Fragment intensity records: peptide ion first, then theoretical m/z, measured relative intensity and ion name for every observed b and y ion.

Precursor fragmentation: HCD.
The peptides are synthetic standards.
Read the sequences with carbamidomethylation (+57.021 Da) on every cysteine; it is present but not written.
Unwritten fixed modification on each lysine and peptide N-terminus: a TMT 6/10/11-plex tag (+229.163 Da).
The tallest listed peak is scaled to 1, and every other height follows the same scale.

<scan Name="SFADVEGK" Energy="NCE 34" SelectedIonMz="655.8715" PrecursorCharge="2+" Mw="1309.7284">
<x>994.541 935.467 878.446 847.472 776.435 749.403 661.408 650.335 562.340 535.308 464.271 433.297 376.276 317.202</x>
<rel>0.180 0.060 0.290 0.210 0.200 0.210 0.710 1.000 0.300 0.160 0.230 0.500 0.090 0.310</rel>
<ann>"y7" "b7" "b6" "y6" "y5" "b5" "y4" "b4" "y3" "b3" "b2" "y2" "y1" "b1"</ann>
</scan>

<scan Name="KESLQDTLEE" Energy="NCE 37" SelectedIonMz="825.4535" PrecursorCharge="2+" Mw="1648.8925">
<x>1260.720 1159.672 1044.645 916.587 803.503 751.927 716.471 687.406 630.864 587.428 580.340 522.826 277.103 148.060</x>
<rel>0.020 0.060 0.020 0.040 0.040 0.050 0.030 0.080 0.290 0.040 1.000 0.120 0.020 0.020</rel>
<ann>"b7" "b6" "b5" "b4" "b3" "b9++" "b2" "b8++" "b7++" "b1" "b6++" "b5++" "y2" "y1"</ann>
</scan>

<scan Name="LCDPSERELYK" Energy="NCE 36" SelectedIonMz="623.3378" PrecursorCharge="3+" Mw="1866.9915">
<x>931.439 802.397 781.466 763.380 652.423 625.851 618.312 544.274 539.339 503.285 469.287 376.276 343.254</x>
<rel>0.020 0.020 0.050 0.020 0.050 1.000 0.620 0.010 0.080 0.030 0.050 0.060 0.050</rel>
<ann>"b6" "b5" "y4" "y10++" "y3" "y8++" "b3" "b7++" "y2" "b2" "y5++" "y1" "b1"</ann>
</scan>

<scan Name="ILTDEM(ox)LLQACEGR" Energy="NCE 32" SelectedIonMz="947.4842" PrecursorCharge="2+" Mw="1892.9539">
<x>1551.714 1222.555 1061.575 946.477 833.393 801.456 720.309 672.413 592.251 557.386 456.338 343.254 232.140 175.119</x>
<rel>0.111 0.111 0.111 0.222 0.222 0.222 0.222 0.778 0.222 0.222 0.556 1.000 0.333 0.111</rel>
<ann>"y13" "y10" "b7" "y8" "y7" "b5" "y6" "b4" "y5" "b3" "b2" "b1" "y2" "y1"</ann>
</scan>

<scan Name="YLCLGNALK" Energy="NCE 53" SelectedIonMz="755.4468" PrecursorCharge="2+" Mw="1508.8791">
<x>950.497 836.454 779.432 731.461 666.348 560.397 506.318 489.360 393.234 376.276</x>
<rel>0.030 0.040 0.030 0.020 0.160 0.030 0.300 0.080 1.000 0.260</rel>
<ann>"b6" "b5" "b4" "y5" "b3" "y3" "b2" "y2" "b1" "y1"</ann>
</scan>

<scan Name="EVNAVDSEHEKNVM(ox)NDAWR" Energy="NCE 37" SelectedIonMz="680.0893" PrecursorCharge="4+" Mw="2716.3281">
<x>1073.531 988.460 944.489 907.409 887.431 857.457 822.909 808.341 762.707 754.380 742.430 689.859 686.351 670.320 661.305 643.361 637.339 620.967 605.799 604.316 572.324 566.302 548.942 547.262 458.281 432.235 361.198 359.213 175.119</x>
<rel>0.200 0.110 0.100 0.040 0.040 0.350 0.130 0.080 0.080 0.120 0.190 0.120 0.040 0.130 0.130 1.000 0.210 0.080 0.200 0.340 0.590 0.170 0.130 0.060 0.190 0.390 0.050 0.150 0.200</rel>
<ann>"b8" "y14++" "b7" "y7" "y12++" "b6" "y11++" "y6" "b16+++" "y10++" "b5" "y9++" "b14+++" "b10++" "y5" "b4" "b13+++" "y13+++" "b9++" "b12+++" "b3" "b11+++" "y11+++" "y4" "b2" "y3" "y2" "b1" "y1"</ann>
</scan>

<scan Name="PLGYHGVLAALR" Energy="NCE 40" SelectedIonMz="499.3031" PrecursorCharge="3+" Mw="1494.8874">
<x>1056.595 836.510 699.451 661.395 660.392 642.430 543.361 533.816 497.328 477.274 440.307 430.277 427.740 418.759 399.229 359.240 288.203 175.119</x>
<rel>0.020 0.050 0.830 0.570 0.980 0.190 0.490 0.030 1.000 0.080 0.190 0.270 0.520 0.080 0.380 0.080 0.030 0.550</rel>
<ann>"y10" "y8" "y7" "b11++" "b4" "y6" "y5" "b8++" "b3" "b7++" "b2" "y4" "b6++" "y8++" "b5++" "y3" "y2" "y1"</ann>
</scan>

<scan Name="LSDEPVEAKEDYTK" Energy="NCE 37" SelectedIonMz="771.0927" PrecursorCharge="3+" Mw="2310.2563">
<x>1312.751 1241.714 1070.557 999.520 985.012 968.501 941.496 917.977 884.456 883.982 870.477 836.446 819.461 778.932 771.409 755.414 721.401 714.411 674.356 656.879 640.387 621.361 545.313 477.323 430.286 376.276 343.254</x>
<rel>0.010 0.010 0.040 0.060 0.080 0.010 0.020 0.020 0.110 0.100 0.030 0.160 0.130 0.020 1.000 0.050 0.040 0.030 0.120 0.090 0.150 0.020 0.210 0.040 0.030 0.060 0.070</rel>
<ann>"y7" "y6" "b8" "b7" "y13++" "b13++" "y12++" "b12++" "y5" "y11++" "b6" "b11++" "y10++" "b10++" "b5" "y4" "y8++" "b9++" "b4" "y7++" "y3" "y6++" "b3" "y2" "b2" "y1" "b1"</ann>
</scan>

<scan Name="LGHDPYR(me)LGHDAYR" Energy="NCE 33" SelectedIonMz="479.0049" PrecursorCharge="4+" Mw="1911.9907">
<x>831.411 718.327 688.839 661.305 652.362 631.325 626.854 582.799 537.335 524.246 505.248 502.267 501.267 459.562 421.219 416.209 409.219 400.276 375.211 343.254 338.182 331.156 326.684 269.171 175.119</x>
<rel>0.030 0.040 0.110 0.020 0.210 1.000 0.020 0.110 0.080 0.140 0.020 0.040 0.030 0.020 0.320 0.020 0.190 0.390 0.010 0.050 0.020 0.030 0.470 0.360 0.080</rel>
<ann>"y7" "y6" "y11++" "y5" "b4" "y10++" "b9++" "y9++" "b3" "y4" "y12+++" "b11+++" "y8++" "y11+++" "y10+++" "y7++" "y3" "b2" "b5++" "b1" "y2" "y5++" "b4++" "b3++" "y1"</ann>
</scan>

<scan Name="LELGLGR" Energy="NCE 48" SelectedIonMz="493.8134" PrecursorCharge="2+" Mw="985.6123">
<x>755.486 644.373 642.402 585.381 515.330 472.297 402.246 345.224 343.254 232.140 175.119</x>
<rel>0.030 0.120 0.610 0.310 0.400 1.000 0.170 0.060 0.440 0.170 0.740</rel>
<ann>"b5" "y6" "b4" "b3" "y5" "b2" "y4" "y3" "b1" "y2" "y1"</ann>
</scan>

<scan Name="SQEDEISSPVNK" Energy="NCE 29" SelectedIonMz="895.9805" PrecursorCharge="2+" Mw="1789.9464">
<x>1474.759 1415.685 1346.700 1301.642 1217.657 1105.521 1102.631 1018.489 973.588 931.457 860.504 818.373 773.472 689.330 686.440 589.387 574.303 490.319 445.261 376.276 317.202</x>
<rel>0.050 0.200 0.120 0.200 0.240 0.500 0.740 0.260 0.350 0.600 0.830 0.480 0.360 1.000 0.890 0.040 0.320 0.440 0.150 0.410 0.230</rel>
<ann>"y11" "b11" "y10" "b10" "y9" "b8" "y8" "b7" "y7" "b6" "y6" "b5" "y5" "b4" "y4" "y3" "b3" "y2" "b2" "y1" "b1"</ann>
</scan>

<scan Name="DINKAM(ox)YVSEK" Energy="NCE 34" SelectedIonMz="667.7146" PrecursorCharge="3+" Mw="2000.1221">
<x>854.482 705.397 691.419 655.863 592.350 574.331 505.318 500.813 465.295 376.276 345.197</x>
<rel>0.600 0.200 0.400 0.200 1.000 0.400 0.200 0.800 0.200 0.400 0.600</rel>
<ann>"y5" "b8++" "y4" "b7++" "y3" "b6++" "y2" "b5++" "b4++" "y1" "b1"</ann>
</scan>

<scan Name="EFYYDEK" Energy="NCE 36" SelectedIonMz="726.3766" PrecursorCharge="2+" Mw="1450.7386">
<x>1093.540 1076.477 947.435 946.472 832.408 783.409 669.345 620.345 506.281 505.318 376.276 359.213</x>
<rel>0.480 0.230 0.820 0.370 0.210 0.390 0.510 0.350 0.520 1.000 0.380 0.790</rel>
<ann>"y6" "b6" "b5" "y5" "b4" "y4" "b3" "y3" "b2" "y2" "y1" "b1"</ann>
</scan>

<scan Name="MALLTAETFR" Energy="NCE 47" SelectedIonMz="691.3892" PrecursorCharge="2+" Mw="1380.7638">
<x>1021.568 959.543 950.531 837.446 830.501 759.464 724.362 658.416 623.315 552.278 545.332 432.248 423.235 361.211 322.187 175.119</x>
<rel>0.070 0.050 0.040 0.050 0.070 0.200 0.080 0.400 0.080 0.040 1.000 0.950 0.360 0.760 0.210 0.970</rel>
<ann>"y9" "b7" "y8" "y7" "b6" "b5" "y6" "b4" "y5" "y4" "b3" "b2" "y3" "b1" "y2" "y1"</ann>
</scan>